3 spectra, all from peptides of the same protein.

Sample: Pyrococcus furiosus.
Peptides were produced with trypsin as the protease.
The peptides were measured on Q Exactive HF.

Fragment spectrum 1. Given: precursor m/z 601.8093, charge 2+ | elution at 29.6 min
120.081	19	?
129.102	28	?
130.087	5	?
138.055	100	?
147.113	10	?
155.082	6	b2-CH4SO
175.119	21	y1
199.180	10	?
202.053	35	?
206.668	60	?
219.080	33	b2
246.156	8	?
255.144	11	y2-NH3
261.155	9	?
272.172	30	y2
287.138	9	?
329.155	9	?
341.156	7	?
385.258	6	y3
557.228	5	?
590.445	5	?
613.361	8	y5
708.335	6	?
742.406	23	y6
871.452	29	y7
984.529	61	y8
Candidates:
1. AM(+15.99)LEEEVLPR - 99%

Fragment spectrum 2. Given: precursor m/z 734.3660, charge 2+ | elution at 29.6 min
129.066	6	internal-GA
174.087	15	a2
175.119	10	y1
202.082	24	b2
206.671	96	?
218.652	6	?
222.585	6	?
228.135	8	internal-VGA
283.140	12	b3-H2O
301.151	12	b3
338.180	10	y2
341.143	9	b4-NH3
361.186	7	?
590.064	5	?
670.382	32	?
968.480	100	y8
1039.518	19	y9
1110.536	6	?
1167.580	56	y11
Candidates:
1. NSVGAAPGAYIEYR - 99%

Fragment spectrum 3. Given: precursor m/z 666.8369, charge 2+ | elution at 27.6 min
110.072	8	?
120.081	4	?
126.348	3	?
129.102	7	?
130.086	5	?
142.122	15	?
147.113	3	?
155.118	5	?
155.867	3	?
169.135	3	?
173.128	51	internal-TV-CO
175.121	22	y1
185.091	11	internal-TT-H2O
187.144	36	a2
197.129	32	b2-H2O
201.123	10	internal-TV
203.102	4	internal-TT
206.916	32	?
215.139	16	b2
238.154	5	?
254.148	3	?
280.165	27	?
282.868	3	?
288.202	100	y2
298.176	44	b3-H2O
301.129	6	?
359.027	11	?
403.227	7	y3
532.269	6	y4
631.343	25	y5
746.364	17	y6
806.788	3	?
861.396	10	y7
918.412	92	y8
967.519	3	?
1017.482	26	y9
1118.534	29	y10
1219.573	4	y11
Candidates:
1. ITTVGDDVEDIR - 99%

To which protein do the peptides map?
Protein PF0476 (PF0476, Q8U3J0).

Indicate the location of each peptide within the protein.
ITTVGDDVEDIR (39-50), NSVGAAPGAYIEYR (137-150), AMLEEEVLPR (166-175).

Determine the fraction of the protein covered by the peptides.
Of the 252 residues in the protein, the peptides cover 36, or 14%.